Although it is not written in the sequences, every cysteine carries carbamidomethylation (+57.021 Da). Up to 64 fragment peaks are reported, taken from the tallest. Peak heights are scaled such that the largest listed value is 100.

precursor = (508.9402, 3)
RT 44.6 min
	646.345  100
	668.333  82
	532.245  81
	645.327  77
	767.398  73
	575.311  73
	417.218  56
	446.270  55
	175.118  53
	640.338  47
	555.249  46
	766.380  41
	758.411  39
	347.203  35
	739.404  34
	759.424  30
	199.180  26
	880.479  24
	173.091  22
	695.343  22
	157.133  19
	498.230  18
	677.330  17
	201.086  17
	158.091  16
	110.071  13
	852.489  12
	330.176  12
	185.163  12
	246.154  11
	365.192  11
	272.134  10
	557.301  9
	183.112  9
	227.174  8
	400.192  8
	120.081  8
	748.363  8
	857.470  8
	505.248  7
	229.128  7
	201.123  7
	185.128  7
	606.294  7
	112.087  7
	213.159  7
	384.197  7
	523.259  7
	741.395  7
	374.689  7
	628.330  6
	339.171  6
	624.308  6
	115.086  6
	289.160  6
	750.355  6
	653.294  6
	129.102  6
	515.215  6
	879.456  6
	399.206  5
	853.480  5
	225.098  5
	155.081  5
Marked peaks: 646.345 y6; 575.311 y5; 446.270 y4; 175.118 y1; 640.338 b13^2; 766.380 b8; 347.203 y3; 759.424 y7; 173.091 int(AT); 695.343 b7; 157.133 int(AL-CO); 677.330 b7-H2O; 201.086 int(AE); 158.091 y1-NH3; 110.071 immonium H; 330.176 y3-NH3; 246.154 y2; 365.192 b3; 557.301 y5-H2O; 183.112 int(VT-H2O); 748.363 b8-H2O; 505.248 b5-H2O; 229.128 y2-NH3; 201.123 int(VT); 185.128 int(AL); 606.294 b6-H2O; 112.087 immonium R-NH3; 523.259 b5; 374.689 b8-H2O^2; 628.330 y6-H2O; 339.171 b7-H2O^2; 624.308 b6; 879.456 b9; 225.098 int(HS); 155.081 int(AT-H2O)
Top candidate: LNHSATAALAEVTAR 99%
Molecular formula: C64H109N21O22
Share of listed intensity explained: 51%
Bonds covered: 11 of 14
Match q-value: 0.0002
Taxon: Nitrospira moscoviensis
Measured neutral mass: 1523.799 Da
Residues the ladder does not order: L1-H3, S4-A5

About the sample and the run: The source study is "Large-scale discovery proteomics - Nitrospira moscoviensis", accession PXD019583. organism=Nitrospira moscoviensis. Conditions of this sample: run type: fraction series; strain: M-1; genome: NZ_CP011801.1; material: cells; medium: NOB mineral salts medium with nitrite; setting: membrane bioreactor, steady state; extract: soluble protein fraction, high pH reversed-phase fractionated; fraction: high pH fraction 5. The peptides come from proteins digested with trypsin. The spectra were recorded on Q Exactive.